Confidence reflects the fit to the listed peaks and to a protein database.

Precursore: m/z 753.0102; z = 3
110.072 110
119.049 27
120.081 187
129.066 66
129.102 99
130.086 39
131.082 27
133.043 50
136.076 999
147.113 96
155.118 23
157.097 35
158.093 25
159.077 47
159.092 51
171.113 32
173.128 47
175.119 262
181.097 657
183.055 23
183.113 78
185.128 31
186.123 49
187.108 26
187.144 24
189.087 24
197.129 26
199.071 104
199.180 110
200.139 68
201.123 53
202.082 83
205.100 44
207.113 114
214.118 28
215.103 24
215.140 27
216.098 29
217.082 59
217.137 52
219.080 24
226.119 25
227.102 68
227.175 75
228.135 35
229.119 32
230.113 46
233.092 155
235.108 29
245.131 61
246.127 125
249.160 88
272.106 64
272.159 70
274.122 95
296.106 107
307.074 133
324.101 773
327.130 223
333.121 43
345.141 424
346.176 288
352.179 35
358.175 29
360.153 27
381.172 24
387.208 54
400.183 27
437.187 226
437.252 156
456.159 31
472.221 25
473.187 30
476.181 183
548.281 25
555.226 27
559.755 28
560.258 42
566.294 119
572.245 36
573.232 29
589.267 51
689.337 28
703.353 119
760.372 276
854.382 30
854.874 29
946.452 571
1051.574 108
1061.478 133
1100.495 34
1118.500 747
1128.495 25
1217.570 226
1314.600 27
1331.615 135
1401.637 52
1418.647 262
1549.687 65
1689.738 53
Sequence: YC(cam)LLGTMSNVGDWGHEYVR
Est. probability: 99%
Alternatives: n/a
Theoretical neutral mass: 2256.0092 Da
Intensity explained: 60%
Bonds covered: 15 of 18
Order taken from the database: Y1-C2, G5-T6, Y17-V18
Assigned peaks:
y1	175.119
y3	437.252
y4	566.294
y5	703.353
y5^2+	352.179
y6	760.372
y7	946.452
y8	1061.478
y9	1118.500
y9^2+	559.755
y10	1217.570
y11	1331.615
y12	1418.647
y13	1549.687
y15^2+	854.382
b2	324.101
b3	437.187
y1-NH3	158.093
y4-H2O	548.281
y9-H2O	1100.495
y15-H2O	1689.738
a2	296.106
VG-CO internal	129.102
GT-CO internal	131.082
VG internal	157.097
GT internal	159.077
LG internal	171.113
NV-CO internal	186.123
LL-CO internal	199.180
SN internal	202.082
NV internal	214.118
MS internal	219.080
LL internal	227.175
C(cam)L-CO internal	246.127
LGT internal	272.159
C(cam)L internal	274.122
MSN internal	333.121
SNVG internal	358.175
C(cam)LL internal	387.208
immonium H	110.072
immonium C(cam)	133.043
immonium Y	136.076
immonium W	159.092

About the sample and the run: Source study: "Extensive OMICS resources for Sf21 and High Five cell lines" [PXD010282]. Species listed for the study: Spodoptera frugiperda and Trichoplusia ni. Sample details: strain: Sf21; material: cells; extract: tryptic peptides, high pH reversed-phase prefractionated; method: MaxQuant Andromeda peak list, HCD FTMS. The protease here was trypsin. Multiply charged fragments may be listed at their singly charged m/z, since the data were charge-deconvoluted.